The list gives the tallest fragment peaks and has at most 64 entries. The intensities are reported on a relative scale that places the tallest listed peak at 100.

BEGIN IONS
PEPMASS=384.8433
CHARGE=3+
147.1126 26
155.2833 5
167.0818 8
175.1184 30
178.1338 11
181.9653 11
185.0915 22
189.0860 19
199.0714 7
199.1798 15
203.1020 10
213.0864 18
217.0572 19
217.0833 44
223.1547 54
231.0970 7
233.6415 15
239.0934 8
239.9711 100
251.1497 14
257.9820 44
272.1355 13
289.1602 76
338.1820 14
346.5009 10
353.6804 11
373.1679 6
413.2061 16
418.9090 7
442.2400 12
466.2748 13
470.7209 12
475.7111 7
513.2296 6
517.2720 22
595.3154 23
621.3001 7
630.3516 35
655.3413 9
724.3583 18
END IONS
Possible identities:
#1 DPDTEEYRK (99%)
Modifications: none; Molecular formula: C48H73N13O20; Precursor error: -1.2 ppm; Intensity explained: 33%; Observed mass: 1151.508 Da; Stretches of unproven order: Y7-R8
Fragment matches: 147.1126 = y1, 185.0915 = a2, 213.0864 = b2, 233.6415 = y3++, 289.1602 = y4-H2O++, 346.5009 = y8+++, 353.6804 = y5-H2O++, 413.2061 = y6++, 466.2748 = y3, 470.7209 = y7++, 595.3154 = y4, 724.3583 = y5

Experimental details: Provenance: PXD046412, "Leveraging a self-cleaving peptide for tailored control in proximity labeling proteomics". The sample originates from Homo sapiens. The study tests a T2A self-cleaving peptide and a non-cleavable mutant as matched controls for TurboID proximity labeling, so that the protein of interest is present in both experimental and control setups. It is applied to find interactors of the glucocorticoid receptor and the SARS-CoV-2 nucleocapsid and NSP7 proteins in doxycycline-inducible human cells. Conditions of this sample: material: cells; extract: streptavidin pull-down of biotinylated proteins. Digestion of the proteins employed trypsin. The data come from Q Exactive HF. The software merged each recognised isotope cluster into one peak at charge 1.